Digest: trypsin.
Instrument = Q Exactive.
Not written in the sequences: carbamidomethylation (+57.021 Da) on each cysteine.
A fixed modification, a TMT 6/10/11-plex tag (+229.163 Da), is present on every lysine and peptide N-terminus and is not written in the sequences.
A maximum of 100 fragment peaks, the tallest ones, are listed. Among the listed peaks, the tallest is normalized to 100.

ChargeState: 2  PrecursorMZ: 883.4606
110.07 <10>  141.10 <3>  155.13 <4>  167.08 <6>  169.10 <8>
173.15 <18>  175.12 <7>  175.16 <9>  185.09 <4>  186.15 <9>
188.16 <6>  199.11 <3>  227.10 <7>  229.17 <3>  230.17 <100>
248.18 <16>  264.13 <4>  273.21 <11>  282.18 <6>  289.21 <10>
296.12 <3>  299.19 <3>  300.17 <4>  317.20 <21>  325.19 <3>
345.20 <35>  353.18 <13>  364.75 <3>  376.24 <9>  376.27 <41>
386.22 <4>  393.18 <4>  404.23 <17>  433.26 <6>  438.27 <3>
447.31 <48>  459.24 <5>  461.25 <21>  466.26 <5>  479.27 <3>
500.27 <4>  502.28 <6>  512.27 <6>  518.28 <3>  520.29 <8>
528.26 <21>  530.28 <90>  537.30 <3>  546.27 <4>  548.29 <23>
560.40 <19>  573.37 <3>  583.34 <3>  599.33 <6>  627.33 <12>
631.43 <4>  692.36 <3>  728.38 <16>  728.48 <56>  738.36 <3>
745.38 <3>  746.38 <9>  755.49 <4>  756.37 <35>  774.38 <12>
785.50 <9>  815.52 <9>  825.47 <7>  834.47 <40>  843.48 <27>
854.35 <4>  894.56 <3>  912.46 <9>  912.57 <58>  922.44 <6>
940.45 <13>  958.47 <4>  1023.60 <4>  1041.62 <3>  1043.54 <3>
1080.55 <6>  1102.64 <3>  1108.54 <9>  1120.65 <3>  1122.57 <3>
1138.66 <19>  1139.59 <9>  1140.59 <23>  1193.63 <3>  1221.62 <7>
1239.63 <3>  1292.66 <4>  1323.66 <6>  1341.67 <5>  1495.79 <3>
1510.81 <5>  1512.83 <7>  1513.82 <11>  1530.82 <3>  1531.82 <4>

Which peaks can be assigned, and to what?
376.27 y1, 447.31 y2, 560.40 y3, 631.43 y4, 728.48 y5, 815.52 y6, 912.57 y7, 1041.62 y8, 1138.66 y9, 317.20 b1, 404.23 b2, 461.25 b3, 854.35 b6, 894.56 y7-H2O, 1023.60 y8-H2O, 1120.65 y9-H2O, 386.22 b2-H2O, 530.28 b4-H3PO4, 627.33 b5-H3PO4, 756.37 b6-H3PO4, 940.45 b8-H3PO4, 1108.54 b10-H3PO4, 1221.62 b11-H3PO4, 1292.66 b12-H3PO4, 289.21 a1, 376.24 a2, 433.26 a3, 834.47 precursor-H3PO4++, 141.10 internal-PA-CO, 167.08 internal-PS-H2O, 169.10 internal-PA, 185.09 internal-PS, 199.11 internal-PE-CO, 227.10 internal-PE, 282.18 internal-PAI, 353.18 internal-PSPA, 466.26 internal-PSPAI, 537.30 internal-PSPAIA, 230.17 whole tag

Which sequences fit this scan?
1) SSGS(ph)PEPSPAIAK - 99%

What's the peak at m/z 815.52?
The peak at m/z 815.52 belongs to y6, i.e. the last 6 residues (SPAIAK), charge 1+.